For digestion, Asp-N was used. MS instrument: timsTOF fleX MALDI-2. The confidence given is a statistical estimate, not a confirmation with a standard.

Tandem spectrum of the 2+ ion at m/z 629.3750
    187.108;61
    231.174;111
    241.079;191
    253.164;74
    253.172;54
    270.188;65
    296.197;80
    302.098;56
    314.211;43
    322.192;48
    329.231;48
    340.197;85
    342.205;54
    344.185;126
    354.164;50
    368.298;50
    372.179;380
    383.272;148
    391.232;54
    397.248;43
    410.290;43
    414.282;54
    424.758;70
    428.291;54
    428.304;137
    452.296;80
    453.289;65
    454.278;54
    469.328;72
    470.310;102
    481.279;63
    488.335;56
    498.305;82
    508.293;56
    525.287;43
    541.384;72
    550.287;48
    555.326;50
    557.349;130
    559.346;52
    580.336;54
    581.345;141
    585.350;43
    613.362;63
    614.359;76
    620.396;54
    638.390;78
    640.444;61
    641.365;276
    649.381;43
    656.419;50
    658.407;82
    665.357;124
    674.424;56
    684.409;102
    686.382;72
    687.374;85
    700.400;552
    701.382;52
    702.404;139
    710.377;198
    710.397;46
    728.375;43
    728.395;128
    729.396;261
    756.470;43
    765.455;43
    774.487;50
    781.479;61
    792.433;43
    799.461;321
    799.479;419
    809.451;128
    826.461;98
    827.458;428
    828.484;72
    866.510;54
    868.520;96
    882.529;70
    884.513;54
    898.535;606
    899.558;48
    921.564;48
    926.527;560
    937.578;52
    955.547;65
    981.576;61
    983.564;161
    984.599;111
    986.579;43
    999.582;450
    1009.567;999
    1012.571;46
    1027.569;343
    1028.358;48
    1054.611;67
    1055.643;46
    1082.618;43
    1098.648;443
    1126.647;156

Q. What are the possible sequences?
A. [+42.0106]-TDLLRSVVTVI
Conf.: firm

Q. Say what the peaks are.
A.
231.174 y_2
241.079 b_2-H2O
314.211 y_3-H2O
342.205 int. DLL
344.185 a_3
354.164 b_3-H2O
372.179 b_3
470.310 int. LLRS
498.305 int. DLLR
641.365 b_5
700.400 a_6
710.377 b_6-H2O
728.395 b_6
756.470 y_7-NH3
809.451 b_7-H2O
827.458 b_7
898.535 a_8
926.527 b_8
999.582 a_9
1009.567 b_9-H2O
1027.569 b_9
1098.648 a_10
1126.647 b_10